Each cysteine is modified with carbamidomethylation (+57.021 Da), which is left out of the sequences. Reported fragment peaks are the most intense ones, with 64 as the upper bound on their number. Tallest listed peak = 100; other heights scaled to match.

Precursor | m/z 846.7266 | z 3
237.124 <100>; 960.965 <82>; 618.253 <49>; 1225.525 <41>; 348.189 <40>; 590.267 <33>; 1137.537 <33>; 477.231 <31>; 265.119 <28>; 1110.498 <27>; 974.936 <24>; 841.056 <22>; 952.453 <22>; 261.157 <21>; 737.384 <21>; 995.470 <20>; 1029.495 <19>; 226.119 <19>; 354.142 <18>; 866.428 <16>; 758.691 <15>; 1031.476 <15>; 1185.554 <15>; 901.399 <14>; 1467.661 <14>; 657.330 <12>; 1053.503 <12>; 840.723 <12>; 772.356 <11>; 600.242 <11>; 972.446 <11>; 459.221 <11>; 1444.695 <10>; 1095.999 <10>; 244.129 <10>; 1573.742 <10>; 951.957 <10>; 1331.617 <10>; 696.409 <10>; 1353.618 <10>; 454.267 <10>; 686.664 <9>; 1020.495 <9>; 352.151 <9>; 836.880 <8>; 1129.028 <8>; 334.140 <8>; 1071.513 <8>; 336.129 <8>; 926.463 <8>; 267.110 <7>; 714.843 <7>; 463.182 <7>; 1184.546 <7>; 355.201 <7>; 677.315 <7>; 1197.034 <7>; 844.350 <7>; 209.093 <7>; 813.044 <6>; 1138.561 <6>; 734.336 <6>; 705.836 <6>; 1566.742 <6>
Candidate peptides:
#1 TYSEHPEKVNKDDEEFIESNK | 99%
PTMs: none
Theoretical neutral mass: 2537.1558 Da
Error: +0.9 ppm
Order taken from the database: P6-E7, N20-K21
Peak assignments: [(237.124, "a2"), (244.129, "y2-NH3"), (261.157, "y2"), (265.119, "b2"), (267.110, "int. EH"), (334.140, "b3-H2O"), (336.129, "int. SEH-H2O"), (348.189, "y3"), (352.151, "b3"), (354.142, "int. SEH"), (355.201, "int. PEK"), (454.267, "int. PEKV"), (459.221, "y4-H2O"), (463.182, "b4-H2O"), (477.231, "y4"), (600.242, "b5-H2O"), (618.253, "b5"), (657.330, "b11^2+"), (677.315, "y11^2+"), (696.409, "int. PEKVNK"), (705.836, "b12-H2O^2+"), (714.843, "b12^2+"), (734.336, "y12^2+"), (737.384, "y6"), (758.691, "y19^3+"), (772.356, "b13^2+"), (813.044, "y20^3+"), (836.880, "b14^2+"), (840.723, "p-H2O^3+"), (841.056, "p-NH3^3+"), (844.350, "b7"), (866.428, "y7"), (901.399, "b15^2+"), (951.957, "y16-H2O^2+"), (952.453, "y16-NH3^2+"), (960.965, "y16^2+"), (972.446, "b8"), (974.936, "b16^2+"), (995.470, "y8"), (1020.495, "y17-H2O^2+"), (1029.495, "y17^2+"), (1031.476, "b17^2+"), (1053.503, "b9-H2O"), (1071.513, "b9"), (1095.999, "b18^2+"), (1110.498, "y9"), (1129.028, "y19-NH3^2+"), (1137.537, "y19^2+"), (1185.554, "b10"), (1225.525, "y10"), (1353.618, "y11"), (1467.661, "y12"), (1566.742, "y13")]

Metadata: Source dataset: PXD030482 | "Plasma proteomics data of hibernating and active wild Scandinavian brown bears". Taxonomy: Ursus arctos arctos. Conditions of this sample: material: blood plasma (EDTA); extract: 50K MWCO filter permeate. Protease: trypsin. MS2 spectra: HCD, acquired on Q Exactive HF.